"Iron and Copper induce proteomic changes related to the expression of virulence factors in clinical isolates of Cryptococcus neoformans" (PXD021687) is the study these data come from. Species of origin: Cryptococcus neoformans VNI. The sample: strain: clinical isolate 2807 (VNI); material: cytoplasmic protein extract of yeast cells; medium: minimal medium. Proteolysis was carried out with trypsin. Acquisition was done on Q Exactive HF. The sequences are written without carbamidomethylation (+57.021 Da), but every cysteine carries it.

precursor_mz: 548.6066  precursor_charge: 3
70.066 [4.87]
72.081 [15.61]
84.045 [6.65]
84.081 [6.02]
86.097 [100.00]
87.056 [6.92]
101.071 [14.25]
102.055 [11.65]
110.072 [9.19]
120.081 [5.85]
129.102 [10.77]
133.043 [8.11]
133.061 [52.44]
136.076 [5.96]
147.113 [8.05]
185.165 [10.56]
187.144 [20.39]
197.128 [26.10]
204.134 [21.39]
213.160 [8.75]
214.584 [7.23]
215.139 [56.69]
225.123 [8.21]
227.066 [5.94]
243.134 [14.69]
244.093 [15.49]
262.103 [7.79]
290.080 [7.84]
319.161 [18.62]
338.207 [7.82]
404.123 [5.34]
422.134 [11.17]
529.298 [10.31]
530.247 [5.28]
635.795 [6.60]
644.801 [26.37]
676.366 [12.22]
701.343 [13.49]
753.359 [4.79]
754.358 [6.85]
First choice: EILGTAHSVGCTVDGK (good)
Modifications: only the fixed ones | Error: -0.3 ppm | Intensity explained: 59% | Bonds covered: 6 of 15 | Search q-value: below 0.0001 | Protein match: Large subunit ribosomal protein L12 (CNAG_01480, J9VTA4) | Position in protein: 131-146 | Species: Cryptococcus neoformans
Assignments:
| m/z | ion |
|---|---|
| 72.081 | imm(V) |
| 84.045 | imm(E-H2O) |
| 84.081 | imm(K-NH3) |
| 86.097 | imm(L/I) |
| 102.055 | a(1) |
| 110.072 | imm(H) |
| 129.102 | y(1)-H2O |
| 133.043 | imm(C(cam)) |
| 147.113 | y(1) |
| 204.134 | y(2) |
| 215.139 | a(2) |
| 225.123 | b(2)-H2O |
| 243.134 | b(2) |
| 319.161 | y(3) |
| 338.207 | b(3)-H2O |
| 530.247 | y(10)²⁺ |
| 635.795 | y(13)-H2O²⁺ |
| 644.801 | y(13)²⁺ |
| 701.343 | y(14)²⁺ |